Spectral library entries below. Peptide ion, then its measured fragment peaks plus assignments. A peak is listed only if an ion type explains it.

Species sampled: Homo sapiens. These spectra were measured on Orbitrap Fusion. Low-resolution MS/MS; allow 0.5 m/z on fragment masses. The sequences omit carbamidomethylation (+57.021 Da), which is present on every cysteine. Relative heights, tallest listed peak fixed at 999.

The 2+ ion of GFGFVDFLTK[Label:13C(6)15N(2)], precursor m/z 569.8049
120.09 (844) "F immonium"
137.12 (106) "y1-H2O"
155.06 (95) "y1"
177.03 (999) "a2"
205.08 (325) "b2"
238.09 (38) "y2-H2O"
256.16 (163) "y2"
262.07 (137) "b3"
369.23 (110) "y3"
381.13 (51) "a4"
516.31 (150) "y4"
517.39 (34) "y4 M+1"
605.18 (23) "b6-H2O"
631.39 (150) "y5"
632.36 (35) "y5 M+1"
730.37 (173) "y6"
731.35 (93) "y6 M+1"
877.42 (55) "y7"
934.43 (318) "y8"
935.45 (126) "y8 M+1"
Certainty: secure, 99%